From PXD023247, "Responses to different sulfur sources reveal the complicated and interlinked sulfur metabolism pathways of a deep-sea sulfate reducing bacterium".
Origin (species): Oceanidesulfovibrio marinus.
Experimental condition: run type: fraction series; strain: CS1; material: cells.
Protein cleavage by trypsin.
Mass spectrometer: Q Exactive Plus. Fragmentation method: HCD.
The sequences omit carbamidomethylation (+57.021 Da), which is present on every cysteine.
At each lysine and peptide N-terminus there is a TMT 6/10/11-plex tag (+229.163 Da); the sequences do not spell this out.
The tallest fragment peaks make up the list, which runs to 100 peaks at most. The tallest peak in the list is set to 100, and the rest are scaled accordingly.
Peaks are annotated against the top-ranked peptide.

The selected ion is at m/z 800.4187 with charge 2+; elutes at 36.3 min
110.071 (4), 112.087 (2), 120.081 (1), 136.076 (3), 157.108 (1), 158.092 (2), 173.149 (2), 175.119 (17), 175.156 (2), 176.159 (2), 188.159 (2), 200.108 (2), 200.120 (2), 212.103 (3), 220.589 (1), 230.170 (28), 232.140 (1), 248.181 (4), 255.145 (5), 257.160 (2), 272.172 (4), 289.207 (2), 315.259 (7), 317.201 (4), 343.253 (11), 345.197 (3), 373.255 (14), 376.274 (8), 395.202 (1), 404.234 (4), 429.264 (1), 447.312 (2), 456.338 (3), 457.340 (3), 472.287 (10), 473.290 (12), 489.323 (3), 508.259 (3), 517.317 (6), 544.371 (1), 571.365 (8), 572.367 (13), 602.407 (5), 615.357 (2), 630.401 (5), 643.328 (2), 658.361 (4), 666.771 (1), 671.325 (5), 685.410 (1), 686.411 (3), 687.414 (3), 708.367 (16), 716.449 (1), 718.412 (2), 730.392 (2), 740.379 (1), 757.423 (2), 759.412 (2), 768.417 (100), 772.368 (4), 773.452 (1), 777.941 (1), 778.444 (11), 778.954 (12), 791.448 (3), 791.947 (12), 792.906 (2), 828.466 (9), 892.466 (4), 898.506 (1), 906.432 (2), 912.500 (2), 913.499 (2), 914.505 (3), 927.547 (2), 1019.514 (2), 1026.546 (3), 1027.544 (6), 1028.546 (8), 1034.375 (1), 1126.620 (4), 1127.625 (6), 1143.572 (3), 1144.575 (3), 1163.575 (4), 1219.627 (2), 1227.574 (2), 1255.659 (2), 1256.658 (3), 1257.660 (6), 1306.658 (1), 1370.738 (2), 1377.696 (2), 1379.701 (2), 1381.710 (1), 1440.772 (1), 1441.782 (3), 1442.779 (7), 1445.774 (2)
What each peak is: 175.119 = y1 +R; 373.255 = y3 +VV; 708.367 = y6 +YGD; 317.201 = b1 +S; 404.234 = b2 +S; 517.317 = b3 +I; 630.401 = b4 +I; 892.466 = b6 +M[Oxidation]D; 1227.574 = b9 +YGD; 157.108 = y1-H2O; 158.092 = y1-NH3; 257.160 = y2-NH3; 906.432 = y8-CH4SO; 1019.514 = y9-CH4SO; 1219.627 = y11-CH4SO; 828.466 = b6-CH4SO; 1163.575 = b9-CH4SO; 289.207 = a1; 489.323 = a3; 602.407 = a4; 768.417 = parent-CH4SO 2+; 112.087 = Imm-R-NH3; 136.076 = Imm-Y; 230.170 = intact tag
Assignment: SSIIM[Oxidation]DYGDVVR - 0.99
PTMs: oxidation on M5; Precursor error: +3.2 ppm; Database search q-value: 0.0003; Measured neutral mass: 1598.823 Da; Order taken from the database: M5-D6, Y7-D9